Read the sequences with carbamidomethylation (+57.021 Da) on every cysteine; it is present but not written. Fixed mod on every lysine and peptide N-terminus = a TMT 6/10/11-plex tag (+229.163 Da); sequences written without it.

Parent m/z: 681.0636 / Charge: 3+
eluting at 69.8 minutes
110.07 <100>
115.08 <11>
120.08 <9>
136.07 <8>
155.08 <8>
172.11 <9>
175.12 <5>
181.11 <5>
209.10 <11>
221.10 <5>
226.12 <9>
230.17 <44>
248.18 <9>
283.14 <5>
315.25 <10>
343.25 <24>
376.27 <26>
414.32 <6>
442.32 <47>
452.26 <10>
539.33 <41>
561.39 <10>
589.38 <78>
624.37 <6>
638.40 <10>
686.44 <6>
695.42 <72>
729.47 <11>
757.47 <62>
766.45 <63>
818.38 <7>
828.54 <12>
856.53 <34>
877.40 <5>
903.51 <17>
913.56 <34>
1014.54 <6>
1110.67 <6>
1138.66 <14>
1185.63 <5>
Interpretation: LVFPAVGPQHAGVYK
Confidence: 99%
PTMs: only the fixed ones
Molecular formula: C92[13C]8H155N21[15N]2O22
Calculated mass: 2040.1926 Da
Matched intensity: 93%
Cleavages seen: 13 of 14
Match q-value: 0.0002
Protein: Striated muscle-specific serine/threonine-protein kinase (Speg, Q62407)
Protein's organism: Mus musculus
Residues whose order the peaks leave open: P8-Q9
Ions assigned:
110.07 → immonium H
589.38 → b3+
695.42 → y4+
766.45 → y5+
757.47 → b5+
442.32 → b2+
230.17 → tag ion
539.33 → y2+
856.53 → b6+
913.56 → b7+
376.27 → y1+
343.25 → b1+
903.51 → y6+
1138.66 → b9+
828.54 → a6+
729.47 → a5+
209.10 → internal HA
315.25 → a1+
638.40 → y3+
561.39 → a3+
452.26 → y6++
226.12 → internal PQ
120.08 → immonium F
136.07 → immonium Y
155.08 → internal GP
1014.54 → y7-NH3+
686.44 → b4+
414.32 → a2+
1110.67 → a9+
181.11 → internal HA-CO
283.14 → internal GPQ
1185.63 → y9+

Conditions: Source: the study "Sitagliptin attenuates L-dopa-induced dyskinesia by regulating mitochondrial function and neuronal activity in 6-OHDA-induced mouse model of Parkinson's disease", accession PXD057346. This sample is of Mus musculus origin. Experimental condition: run type: fraction series; material: striatum; mixed conditions: vehicle + L-dopa and sitagliptin + L-dopa; fraction: fraction 07. The enzyme used for digestion was trypsin. Instrument: Orbitrap Exploris 240, HCD.